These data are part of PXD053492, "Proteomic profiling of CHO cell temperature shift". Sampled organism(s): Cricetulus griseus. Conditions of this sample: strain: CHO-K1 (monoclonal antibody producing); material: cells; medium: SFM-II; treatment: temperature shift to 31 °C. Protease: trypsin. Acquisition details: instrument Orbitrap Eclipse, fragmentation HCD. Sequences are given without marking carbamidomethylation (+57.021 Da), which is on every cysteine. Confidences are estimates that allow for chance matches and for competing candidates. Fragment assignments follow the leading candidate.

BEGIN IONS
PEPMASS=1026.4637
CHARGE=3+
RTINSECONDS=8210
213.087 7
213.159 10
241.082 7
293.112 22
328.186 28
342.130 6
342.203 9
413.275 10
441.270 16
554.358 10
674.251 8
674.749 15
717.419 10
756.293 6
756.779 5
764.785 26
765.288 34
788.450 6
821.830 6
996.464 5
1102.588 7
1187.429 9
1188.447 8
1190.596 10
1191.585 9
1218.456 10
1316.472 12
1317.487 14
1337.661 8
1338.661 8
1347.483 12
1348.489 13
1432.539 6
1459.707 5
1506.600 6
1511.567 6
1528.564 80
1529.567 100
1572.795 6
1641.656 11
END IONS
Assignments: 213.087 is int(PD), 213.159 is b(2), 293.112 is y(2)-H2O, 328.186 is b(3), 342.130 is int(PDE), 342.203 is int(DIL), 413.275 is a(4), 441.270 is b(4), 554.358 is b(5), 717.419 is b(6), 788.450 is b(7), 1187.429 is y(10), 1190.596 is b(11), 1316.472 is y(11), 1337.661 is b(12), 1338.661 is b(12) isotope, 1511.567 is y(13)-NH3, 1528.564 is y(13), 1529.567 is y(13) isotope, 1641.656 is y(14)
Candidate: IVDILYATDEGFVIPDEGGPQEEQEEY with a sodium ion in place of a proton (+21.982 Da); the site is not settled
Confidence in the match: 40%